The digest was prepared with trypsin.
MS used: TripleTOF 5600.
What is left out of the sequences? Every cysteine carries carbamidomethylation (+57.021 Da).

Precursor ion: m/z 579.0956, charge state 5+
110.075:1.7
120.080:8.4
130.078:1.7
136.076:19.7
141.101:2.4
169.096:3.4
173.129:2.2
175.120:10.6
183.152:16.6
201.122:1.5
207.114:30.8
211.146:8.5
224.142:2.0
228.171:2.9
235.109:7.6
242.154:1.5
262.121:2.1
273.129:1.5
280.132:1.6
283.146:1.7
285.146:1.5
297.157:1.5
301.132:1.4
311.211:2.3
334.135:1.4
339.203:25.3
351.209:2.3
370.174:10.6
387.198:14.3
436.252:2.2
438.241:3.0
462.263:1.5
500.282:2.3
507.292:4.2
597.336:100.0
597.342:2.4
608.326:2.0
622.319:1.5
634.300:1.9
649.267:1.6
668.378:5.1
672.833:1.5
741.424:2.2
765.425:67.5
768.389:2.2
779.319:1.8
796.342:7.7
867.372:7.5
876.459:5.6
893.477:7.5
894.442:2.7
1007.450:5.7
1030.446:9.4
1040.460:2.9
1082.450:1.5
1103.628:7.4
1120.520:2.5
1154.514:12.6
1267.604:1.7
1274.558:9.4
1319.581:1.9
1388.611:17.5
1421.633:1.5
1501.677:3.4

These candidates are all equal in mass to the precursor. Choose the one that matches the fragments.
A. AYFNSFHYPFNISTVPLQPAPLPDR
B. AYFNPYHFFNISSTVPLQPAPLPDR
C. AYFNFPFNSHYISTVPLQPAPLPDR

Chosen: A (AYFNSFHYPFNISTVPLQPAPLPDR). Matched b and y ions by option: 14 for A, 11 for B and 11 for C.

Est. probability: 99%
Fragment ions: 120.080 -> Imm-F, 136.076 -> Imm-Y, 141.101 -> internal PA-CO, 169.096 -> internal PA, 173.129 -> internal IS-CO, 175.120 -> y1, 201.122 -> internal IS, 207.114 -> a2, 211.146 -> internal PL, 235.109 -> b2, 262.121 -> internal FN, 297.157 -> internal QPA, 301.132 -> internal HY, 339.203 -> internal PLQ, 370.174 -> y3-NH3, 387.198 -> y3, 438.241 -> y8-H2O^2+, 500.282 -> y4, 507.292 -> internal PLQPA, 597.336 -> y5, 668.378 -> y6, 765.425 -> y7, 867.372 -> b7, 876.459 -> y8-NH3, 893.477 -> y8, 1030.446 -> b8, 1103.628 -> y10, 1274.558 -> b10, 1388.611 -> b11, 1501.677 -> b12